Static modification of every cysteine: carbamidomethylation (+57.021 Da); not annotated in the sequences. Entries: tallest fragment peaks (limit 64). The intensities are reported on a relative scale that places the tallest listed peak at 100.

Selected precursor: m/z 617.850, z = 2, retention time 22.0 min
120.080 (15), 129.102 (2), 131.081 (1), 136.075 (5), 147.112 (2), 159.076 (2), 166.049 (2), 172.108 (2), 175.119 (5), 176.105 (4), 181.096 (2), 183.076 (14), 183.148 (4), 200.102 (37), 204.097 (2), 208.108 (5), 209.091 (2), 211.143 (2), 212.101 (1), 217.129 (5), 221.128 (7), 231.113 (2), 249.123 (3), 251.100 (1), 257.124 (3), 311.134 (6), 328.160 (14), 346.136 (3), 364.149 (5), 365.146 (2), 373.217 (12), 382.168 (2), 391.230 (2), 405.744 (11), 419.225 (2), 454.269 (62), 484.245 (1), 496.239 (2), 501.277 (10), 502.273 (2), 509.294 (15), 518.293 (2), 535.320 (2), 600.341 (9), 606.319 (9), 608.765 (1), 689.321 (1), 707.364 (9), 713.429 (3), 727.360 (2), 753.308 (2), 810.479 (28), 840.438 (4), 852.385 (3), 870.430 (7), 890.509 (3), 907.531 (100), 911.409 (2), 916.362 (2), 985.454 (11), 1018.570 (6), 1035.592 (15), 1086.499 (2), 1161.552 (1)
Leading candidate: AQQPPIVQPTR - 0.99
Intensity explained: 72% | Protein: WD_REPEATS_REGION domain-containing protein (sec-31, G5EFY6) | Position in protein: 784-794 | Measured neutral mass: 1233.685 Da | Order not shown by the fragments: A1-Q2, P9-T10
Labelled peaks: 907.531 = y8; 454.269 = y8++; 200.102 = b2; 810.479 = y7; 509.294 = y9-H2O++; 1035.592 = y9; 183.076 = b2-NH3; 328.160 = b3; 373.217 = y3; 405.744 = y7++; 501.277 = y4; 600.341 = y5; 311.134 = b3-NH3; 1018.570 = y9-NH3; 175.119 = y1; 183.148 = int PI-CO; 713.429 = y6; 890.509 = y8-NH3; 257.124 = int QQ; 172.108 = a2; 211.143 = int PI; 518.293 = y9++; 535.320 = int PPIVQ; 484.245 = y4-NH3

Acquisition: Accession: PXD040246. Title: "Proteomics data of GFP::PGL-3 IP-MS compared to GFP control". Sample species: Caenorhabditis elegans. The sample: material: embryos; treatment: heat stress (26 °C); extract: GFP-Trap immunoprecipitation. Proteins were digested with trypsin. Recorded with HCD fragmentation (instrument: Orbitrap Exploris 480).